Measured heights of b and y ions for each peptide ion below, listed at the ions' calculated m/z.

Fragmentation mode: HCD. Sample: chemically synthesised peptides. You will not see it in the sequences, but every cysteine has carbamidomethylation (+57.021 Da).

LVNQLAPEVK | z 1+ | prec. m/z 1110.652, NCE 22
```
(472.277 100.0) y4
(639.382 28.0) b6
(543.314 26.0) y5
(964.546 18.0) b9
(865.478 10.0) b8
(568.345 8.0) b5
(656.398 8.0) y6
(898.499 8.0) y8
(246.181 4.0) y2
(455.261 4.0) b4
(784.456 3.0) y7
```

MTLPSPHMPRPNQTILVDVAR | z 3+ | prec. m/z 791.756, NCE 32
```
(1014.544 100.0) y18²⁺
(922.502 34.4) y16²⁺
(739.926 32.3) y13²⁺
(805.446 23.7) y14²⁺
(345.224 19.4) y3
(966.018 17.2) y17²⁺
(233.095 15.1) b2
(873.975 10.8) y15²⁺
(1071.086 8.6) y19²⁺
(175.119 6.5) y1
(672.404 4.3) y6
(1121.610 3.2) y20²⁺
(460.251 2.1) y4
(559.320 2.1) y5
(785.488 2.1) y7
(886.536 2.1) y8
(957.508 2.1) b17²⁺
(1225.690 2.1) y11
(346.180 1.1) b3
(530.264 1.1) b5
```

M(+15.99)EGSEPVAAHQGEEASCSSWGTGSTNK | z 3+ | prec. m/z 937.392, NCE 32
```
(1130.998 100.0) y22²⁺
(277.085 97.0) b2
(664.326 95.0) y7
(506.257 48.0) y5
(850.405 47.0) y8
(1024.469 45.0) y10
(334.107 39.0) b3
(1271.532 37.0) y12
(961.900 35.0) y18²⁺
(1184.500 30.0) y11
(1267.546 30.0) y25²⁺
(607.305 28.0) y6
(1032.937 28.0) y20²⁺
(550.181 27.0) b5
(1657.676 26.0) y16
(261.156 24.0) y2
(362.203 24.0) y3
(421.139 23.0) b4
(1342.569 22.0) y13
(449.235 17.0) y4
(997.419 15.0) y19²⁺
(1471.612 15.0) y14
(1082.472 14.0) y21²⁺
(147.113 11.0) y1
(1195.519 10.0) y23²⁺
(1239.035 10.0) y24²⁺
(1785.734 9.0) y17
(734.804 6.0) b14²⁺
(770.323 6.0) b15²⁺
(1332.067 6.0) y26²⁺
(1786.701 6.0) b17
```

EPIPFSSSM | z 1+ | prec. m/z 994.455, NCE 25
```
(655.276 100.0) y6
(768.360 5.0) y7
(584.308 3.0) b5
(671.340 3.0) b6
(411.154 2.0) y4
(758.372 2.0) b7
(845.404 2.0) b8
(340.187 1.0) b3
(437.239 1.0) b4
```

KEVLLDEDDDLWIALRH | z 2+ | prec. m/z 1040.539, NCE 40
```
(908.547 100.0) y7
(156.077 93.4) y1
(357.213 77.6) b3
(496.299 71.1) y4
(258.145 69.7) b2
(470.297 51.3) b4
(1023.573 50.0) y8
(609.383 40.8) y5
(1138.600 40.8) y9
(795.462 34.2) y6
(1382.670 26.3) y11
(312.178 22.4) y2
(1253.627 21.1) y10
(1497.697 14.5) y12
(583.381 13.2) b5
(698.408 6.6) b6
```

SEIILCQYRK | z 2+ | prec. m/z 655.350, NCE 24
```
(867.451 100.0) y6
(330.166 85.0) b3
(754.366 74.0) y5
(547.313 72.0) y8²⁺
(980.535 54.0) y7
(217.082 53.0) b2
(490.771 40.0) y7²⁺
(443.250 39.0) b4
(1093.619 17.0) y8
(594.336 15.0) y4
(556.334 11.0) b5
(434.229 10.0) y6²⁺
(466.277 9.0) y3
(303.214 8.0) y2
(1163.588 7.0) b9
(611.834 6.0) y9²⁺
(147.113 5.0) y1
(582.298 3.0) b9²⁺
(716.365 3.0) b6
(377.687 1.0) y5²⁺
(844.423 1.0) b7
```